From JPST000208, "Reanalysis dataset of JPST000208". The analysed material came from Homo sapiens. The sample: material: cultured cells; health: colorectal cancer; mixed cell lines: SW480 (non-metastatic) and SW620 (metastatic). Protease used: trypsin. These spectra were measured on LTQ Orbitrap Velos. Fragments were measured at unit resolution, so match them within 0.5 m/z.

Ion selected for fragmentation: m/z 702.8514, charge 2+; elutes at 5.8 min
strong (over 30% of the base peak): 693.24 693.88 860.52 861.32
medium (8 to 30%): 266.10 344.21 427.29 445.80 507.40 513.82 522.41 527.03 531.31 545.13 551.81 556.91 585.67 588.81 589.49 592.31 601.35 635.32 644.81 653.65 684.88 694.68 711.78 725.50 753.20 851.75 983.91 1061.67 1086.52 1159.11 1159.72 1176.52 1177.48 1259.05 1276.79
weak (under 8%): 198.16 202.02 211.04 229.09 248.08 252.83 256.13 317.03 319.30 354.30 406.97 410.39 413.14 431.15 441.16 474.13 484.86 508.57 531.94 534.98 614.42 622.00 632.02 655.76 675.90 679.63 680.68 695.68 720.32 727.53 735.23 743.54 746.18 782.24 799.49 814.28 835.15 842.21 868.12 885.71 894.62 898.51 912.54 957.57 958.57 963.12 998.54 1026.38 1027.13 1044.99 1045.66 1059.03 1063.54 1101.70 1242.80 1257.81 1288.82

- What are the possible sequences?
  VEDSNPQKTSATK
Probability: 90%

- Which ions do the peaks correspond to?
  693.88 (p-H2O++), 860.52 (y(8)), 635.32 (y(6)), 588.81 (y(11)++), 531.31 (y(10)++), 653.65 (y(12)++), 1086.52 (b(10)), 507.40 (y(5)), 344.21 (b(3)), 545.13 (b(5)), 522.41 (y(10)-H2O++), 753.20 (b(7)-NH3), 1176.52 (y(11)), 1061.67 (y(10)), 229.09 (b(2)), 957.57 (y(9)-NH3), 413.14 (b(4)-H2O), 248.08 (y(2)), 319.30 (y(3)), 431.15 (b(4)), 211.04 (b(2)-H2O), 898.51 (b(8)), 508.57 (y(5) M+1), 958.57 (y(9)-NH3 M+1)